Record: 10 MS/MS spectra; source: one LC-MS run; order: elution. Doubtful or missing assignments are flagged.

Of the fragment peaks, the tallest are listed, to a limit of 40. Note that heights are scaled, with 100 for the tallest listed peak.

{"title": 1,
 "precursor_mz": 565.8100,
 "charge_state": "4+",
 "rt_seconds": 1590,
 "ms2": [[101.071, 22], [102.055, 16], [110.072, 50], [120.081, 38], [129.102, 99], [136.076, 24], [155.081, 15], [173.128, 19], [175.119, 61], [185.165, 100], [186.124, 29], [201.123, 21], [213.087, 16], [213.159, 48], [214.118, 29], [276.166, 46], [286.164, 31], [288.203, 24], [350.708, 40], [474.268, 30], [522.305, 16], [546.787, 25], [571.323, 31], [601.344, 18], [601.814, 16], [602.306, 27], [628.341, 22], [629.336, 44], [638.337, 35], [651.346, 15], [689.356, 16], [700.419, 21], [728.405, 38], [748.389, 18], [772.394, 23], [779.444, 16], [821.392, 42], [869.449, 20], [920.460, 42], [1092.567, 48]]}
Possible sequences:
1. KRSEGAVVNVQPTDKEFTVR [very likely]
Chemical formula: C97H162N30O32
Cleavages seen: 7 of 19
Marked peaks: [(175.119, "y1"), (522.305, "y4"), (651.346, "y5"), (779.444, "y6"), (1092.567, "y9"), (546.787, "y9++"), (629.336, "b6"), (728.405, "b7"), (601.814, "y10-H2O++"), (602.306, "y10-NH3++"), (601.344, "a6"), (101.071, "Q immonium"), (102.055, "E immonium"), (120.081, "F immonium")]

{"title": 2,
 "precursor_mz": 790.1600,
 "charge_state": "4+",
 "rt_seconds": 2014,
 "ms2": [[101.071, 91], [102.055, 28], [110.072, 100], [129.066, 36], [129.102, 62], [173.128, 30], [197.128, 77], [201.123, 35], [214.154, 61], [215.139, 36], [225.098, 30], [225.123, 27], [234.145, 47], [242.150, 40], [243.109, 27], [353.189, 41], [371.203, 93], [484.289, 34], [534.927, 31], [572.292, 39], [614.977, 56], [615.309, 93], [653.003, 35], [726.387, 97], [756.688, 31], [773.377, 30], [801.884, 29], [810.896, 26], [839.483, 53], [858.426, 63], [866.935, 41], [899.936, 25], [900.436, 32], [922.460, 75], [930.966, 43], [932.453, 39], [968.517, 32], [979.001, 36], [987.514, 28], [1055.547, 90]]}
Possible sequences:
1. QLQQQREEKEQHGLQLQSEINQLHSK with an M+1 precursor [very likely]
Chemical formula: C132H218N44O46
Cleavages seen: 11 of 25
Marked peaks: [(234.145, "y2"), (371.203, "y3"), (484.289, "y4"), (726.387, "y6"), (839.483, "y7"), (968.517, "y8"), (1055.547, "y9"), (242.150, "b2"), (866.935, "b14++"), (930.966, "b15++"), (987.514, "b16++"), (773.377, "b19+++"), (129.102, "y1-H2O"), (353.189, "y3-H2O"), (225.123, "b2-NH3"), (801.884, "b13-NH3++"), (858.426, "b14-NH3++"), (922.460, "b15-NH3++"), (979.001, "b16-NH3++"), (101.071, "a1"), (214.154, "a2"), (225.098, "HS internal"), (243.109, "NQ internal"), (102.055, "E immonium"), (110.072, "H immonium")]

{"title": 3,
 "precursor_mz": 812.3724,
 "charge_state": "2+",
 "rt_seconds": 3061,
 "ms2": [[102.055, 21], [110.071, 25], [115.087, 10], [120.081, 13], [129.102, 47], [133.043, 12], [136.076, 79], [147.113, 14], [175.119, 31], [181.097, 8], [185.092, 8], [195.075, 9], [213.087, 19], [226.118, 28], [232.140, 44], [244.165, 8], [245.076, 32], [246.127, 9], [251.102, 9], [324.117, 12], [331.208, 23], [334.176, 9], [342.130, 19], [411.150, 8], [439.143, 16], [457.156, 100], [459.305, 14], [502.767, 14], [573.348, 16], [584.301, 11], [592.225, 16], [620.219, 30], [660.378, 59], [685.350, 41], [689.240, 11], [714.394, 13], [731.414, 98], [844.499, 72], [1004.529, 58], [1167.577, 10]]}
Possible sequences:
1. [-17.0265]-QTEDYC[+57.0215]LASNKVGR [near certain]
Chemical formula: C67H106N20O25S
Cleavages seen: 12 of 13
Marked peaks: [(175.119, "y1"), (232.140, "y2"), (331.208, "y3"), (459.305, "y4"), (573.348, "y5"), (660.378, "y6"), (731.414, "y7"), (844.499, "y8"), (1004.529, "y9"), (502.767, "y9++"), (584.301, "y10++"), (213.087, "b2"), (342.130, "b3"), (457.156, "b4"), (620.219, "b5"), (714.394, "y7-NH3"), (195.075, "b2-H2O"), (324.117, "b3-H2O"), (439.143, "b4-H2O"), (185.092, "a2"), (592.225, "a5"), (245.076, "ED internal"), (102.055, "E immonium"), (133.043, "C(cam) immonium"), (136.076, "Y immonium")]

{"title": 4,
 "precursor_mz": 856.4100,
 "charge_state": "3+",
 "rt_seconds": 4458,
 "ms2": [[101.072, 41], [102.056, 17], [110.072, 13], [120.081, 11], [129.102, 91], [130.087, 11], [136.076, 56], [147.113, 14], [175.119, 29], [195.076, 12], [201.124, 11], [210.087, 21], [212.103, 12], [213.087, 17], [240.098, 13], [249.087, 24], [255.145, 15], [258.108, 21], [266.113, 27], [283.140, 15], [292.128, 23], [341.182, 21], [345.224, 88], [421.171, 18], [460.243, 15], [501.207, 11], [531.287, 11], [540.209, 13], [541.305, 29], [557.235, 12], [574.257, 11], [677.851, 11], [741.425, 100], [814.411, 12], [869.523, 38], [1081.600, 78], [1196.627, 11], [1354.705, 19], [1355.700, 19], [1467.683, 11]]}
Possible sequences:
1. [+42.0106]-M[+15.9949]QAYQYEQISADPDKPLADGIR [very likely]
Chemical formula: C111H171N29O39S
Cleavages seen: 8 of 21
Marked peaks: [(175.119, "y1"), (345.224, "y3"), (531.287, "y5"), (741.425, "y7"), (869.523, "y8"), (1081.600, "y10"), (541.305, "y10++"), (1196.627, "y11"), (1354.705, "y13"), (677.851, "y13++"), (201.124, "IS internal"), (213.087, "DP internal"), (240.098, "EQ-H2O internal"), (258.108, "EQ internal"), (292.128, "YQ internal"), (341.182, "PDK internal"), (421.171, "QYE internal"), (101.072, "Q immonium"), (102.056, "E immonium"), (136.076, "Y immonium"), (1355.700, "y13 13C")]

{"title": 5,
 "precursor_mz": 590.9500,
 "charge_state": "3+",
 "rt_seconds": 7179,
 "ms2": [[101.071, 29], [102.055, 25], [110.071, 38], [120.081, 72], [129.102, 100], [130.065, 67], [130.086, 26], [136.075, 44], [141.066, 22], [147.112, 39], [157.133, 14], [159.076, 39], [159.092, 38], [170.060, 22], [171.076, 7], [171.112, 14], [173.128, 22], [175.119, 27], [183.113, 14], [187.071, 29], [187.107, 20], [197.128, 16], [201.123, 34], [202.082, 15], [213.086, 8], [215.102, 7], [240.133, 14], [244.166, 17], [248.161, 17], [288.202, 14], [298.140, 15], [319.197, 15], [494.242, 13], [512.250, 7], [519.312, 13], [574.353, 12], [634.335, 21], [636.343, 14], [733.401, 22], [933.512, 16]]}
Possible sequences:
1. GENSWFSTQVDTVATK with an M+1 precursor [very likely]
Chemical formula: C77H116N20O28
Cleavages seen: 7 of 15
Marked peaks: [(147.112, "y1"), (248.161, "y2"), (319.197, "y3"), (519.312, "y5"), (634.335, "y6"), (733.401, "y7"), (187.071, "b2"), (129.102, "y1-H2O"), (130.086, "y1-NH3"), (201.123, "y4-NH3++"), (159.076, "a2"), (101.071, "Q immonium"), (102.055, "E immonium"), (120.081, "F immonium"), (159.092, "W immonium")]

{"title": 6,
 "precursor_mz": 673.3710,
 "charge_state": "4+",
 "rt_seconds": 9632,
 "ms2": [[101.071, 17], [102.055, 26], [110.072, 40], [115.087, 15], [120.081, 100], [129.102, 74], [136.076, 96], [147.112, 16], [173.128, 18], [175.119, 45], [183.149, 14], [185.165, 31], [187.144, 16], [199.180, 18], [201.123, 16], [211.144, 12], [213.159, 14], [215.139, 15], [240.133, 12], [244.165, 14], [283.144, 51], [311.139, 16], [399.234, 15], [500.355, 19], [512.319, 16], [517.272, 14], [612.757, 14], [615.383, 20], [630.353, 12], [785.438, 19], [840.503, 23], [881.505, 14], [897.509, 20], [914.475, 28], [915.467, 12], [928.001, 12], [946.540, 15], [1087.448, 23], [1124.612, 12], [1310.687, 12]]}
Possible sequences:
1. RIEIC[+57.0215]LEPLQKGENLGPQDVLLR [near certain]
Chemical formula: C117H200N34O36S
Cleavages seen: 10 of 22
Marked peaks: [(175.119, "y1"), (500.355, "y4"), (615.383, "y5"), (840.503, "y7"), (897.509, "y8"), (399.234, "b3"), (512.319, "b4"), (785.438, "b6"), (914.475, "b7"), (1124.612, "b9"), (101.071, "Q immonium"), (102.055, "E immonium")]

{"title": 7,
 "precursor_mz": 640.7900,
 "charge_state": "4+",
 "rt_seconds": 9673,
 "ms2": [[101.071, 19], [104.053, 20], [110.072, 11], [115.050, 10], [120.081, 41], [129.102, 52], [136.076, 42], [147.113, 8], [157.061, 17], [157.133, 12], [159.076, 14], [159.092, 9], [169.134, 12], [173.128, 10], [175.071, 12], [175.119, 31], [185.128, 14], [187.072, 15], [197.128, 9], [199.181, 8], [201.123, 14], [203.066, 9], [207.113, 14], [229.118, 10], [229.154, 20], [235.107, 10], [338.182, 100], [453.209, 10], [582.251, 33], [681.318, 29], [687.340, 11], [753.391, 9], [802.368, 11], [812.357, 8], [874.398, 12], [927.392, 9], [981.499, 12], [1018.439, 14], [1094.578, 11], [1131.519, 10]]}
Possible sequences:
1. SDQSRLDSELKNMQDMVEDYR with an M+1 precursor [likely]
Marked peaks: [(175.119, "y1"), (338.182, "y2"), (453.209, "y3"), (582.251, "y4"), (681.318, "y5"), (812.357, "y6"), (927.392, "y7"), (203.066, "b2"), (687.340, "b6"), (802.368, "b7"), (1018.439, "b9"), (1131.519, "b10"), (874.398, "b15++"), (175.071, "a2"), (201.123, "LD-CO internal"), (229.118, "LD internal"), (101.071, "Q immonium"), (104.053, "M immonium"), (136.076, "Y immonium")]

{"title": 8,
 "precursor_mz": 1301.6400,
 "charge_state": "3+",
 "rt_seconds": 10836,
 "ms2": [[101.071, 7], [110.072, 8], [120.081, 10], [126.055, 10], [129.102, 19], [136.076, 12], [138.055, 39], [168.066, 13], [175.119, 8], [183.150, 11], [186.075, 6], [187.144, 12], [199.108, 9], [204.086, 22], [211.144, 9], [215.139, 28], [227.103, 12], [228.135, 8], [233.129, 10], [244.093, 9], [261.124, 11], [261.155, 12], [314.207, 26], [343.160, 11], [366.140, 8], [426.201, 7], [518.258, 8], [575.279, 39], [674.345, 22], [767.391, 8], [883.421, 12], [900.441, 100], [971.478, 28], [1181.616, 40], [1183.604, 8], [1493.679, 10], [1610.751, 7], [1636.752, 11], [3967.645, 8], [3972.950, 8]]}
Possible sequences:
1. TLVVQDEPVGGDTPASFTPYSTATGQTPLAPEVGGAENK with an M+1 precursor [toss-up]
Marked peaks: [(261.155, "y2"), (518.258, "y5"), (575.279, "y6"), (674.345, "y7"), (900.441, "y9"), (971.478, "y10"), (1181.616, "y12"), (215.139, "b2"), (314.207, "b3"), (129.102, "y1-H2O"), (883.421, "y9-NH3"), (767.391, "b7-H2O"), (187.144, "a2"), (183.150, "PL-CO internal"), (199.108, "TP internal"), (211.144, "PL internal"), (227.103, "EP internal"), (228.135, "VQ internal"), (233.129, "PY-CO internal"), (244.093, "QD internal"), (261.124, "PY internal"), (343.160, "VQD internal"), (426.201, "PVGGD internal"), (101.071, "Q immonium"), (120.081, "F immonium"), (136.076, "Y immonium")]

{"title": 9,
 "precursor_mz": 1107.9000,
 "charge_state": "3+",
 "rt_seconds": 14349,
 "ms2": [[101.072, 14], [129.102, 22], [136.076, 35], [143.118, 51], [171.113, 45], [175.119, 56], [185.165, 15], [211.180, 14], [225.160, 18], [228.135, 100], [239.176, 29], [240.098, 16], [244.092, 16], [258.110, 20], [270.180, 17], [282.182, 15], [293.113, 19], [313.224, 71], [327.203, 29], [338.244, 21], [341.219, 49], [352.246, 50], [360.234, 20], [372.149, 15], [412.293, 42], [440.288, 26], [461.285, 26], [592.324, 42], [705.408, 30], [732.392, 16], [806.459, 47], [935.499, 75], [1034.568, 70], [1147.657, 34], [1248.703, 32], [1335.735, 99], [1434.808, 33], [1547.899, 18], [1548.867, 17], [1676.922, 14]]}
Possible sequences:
1. GLGLVYELGN[+0.9840]EQDQQELVSTLVETLMTGKR [long shot]
2. GLGLVYELGNEQ[+0.9840]DQQELVSTLVETLMTGKR [long shot]
3. GLGLVYELGNEQDQ[+0.9840]QELVSTLVETLMTGKR [long shot]
4. GLGLVYELGNEQDQQ[+0.9840]ELVSTLVETLMTGKR [long shot]
The peaks do not settle the modification site.
Marked peaks under the best match: [(175.119, "y1"), (360.234, "y3"), (461.285, "y4"), (592.324, "y5"), (705.408, "y6"), (806.459, "y7"), (935.499, "y8"), (1034.568, "y9"), (1147.657, "y10"), (1248.703, "y11"), (1335.735, "y12"), (1434.808, "y13"), (1547.899, "y14"), (1676.922, "y15"), (171.113, "b2"), (228.135, "b3"), (341.219, "b4"), (440.288, "b5"), (732.392, "b7"), (143.118, "a2"), (313.224, "a4"), (412.293, "a5"), (240.098, "EQ-H2O internal"), (244.092, "QD internal"), (258.110, "EQ internal"), (270.180, "GLV internal"), (293.113, "YE internal"), (372.149, "QDQ internal"), (101.072, "Q immonium"), (136.076, "Y immonium")]

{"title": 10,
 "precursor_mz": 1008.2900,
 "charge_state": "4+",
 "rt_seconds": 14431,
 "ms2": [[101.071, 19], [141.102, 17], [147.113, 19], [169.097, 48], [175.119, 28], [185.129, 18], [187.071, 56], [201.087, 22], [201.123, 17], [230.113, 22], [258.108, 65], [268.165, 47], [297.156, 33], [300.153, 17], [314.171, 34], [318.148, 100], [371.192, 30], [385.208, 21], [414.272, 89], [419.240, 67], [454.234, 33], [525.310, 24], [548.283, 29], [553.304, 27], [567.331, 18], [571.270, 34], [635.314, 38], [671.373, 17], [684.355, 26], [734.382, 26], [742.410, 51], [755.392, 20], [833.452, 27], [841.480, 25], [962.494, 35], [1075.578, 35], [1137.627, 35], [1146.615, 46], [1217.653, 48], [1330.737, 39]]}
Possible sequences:
1. GEVPAVWLLDAGIITQETLEALAQGTQSPAQVAEQPAVK with an M+1 precursor [toss-up]
Marked peaks: [(147.113, "y1"), (414.272, "y4"), (671.373, "y6"), (742.410, "y7"), (841.480, "y8"), (1137.627, "y11"), (187.071, "b2"), (454.234, "b5"), (553.304, "b6"), (525.310, "y5-NH3"), (268.165, "VPA internal"), (297.156, "PAQ internal"), (300.153, "LDA internal"), (314.171, "LEA internal"), (385.208, "EALA internal"), (567.331, "PAVWL internal"), (101.071, "Q immonium")]

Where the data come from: The sample derives from Homo sapiens. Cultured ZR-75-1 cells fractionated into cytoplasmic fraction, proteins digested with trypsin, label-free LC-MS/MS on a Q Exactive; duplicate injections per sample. Experimental condition: strain: ZR-75-1; material: cultured breast cancer cells; health: breast carcinoma cell line; method: label-free LC-MS/MS, Q Exactive. Cleavage enzyme: trypsin. The method of fragmentation was HCD.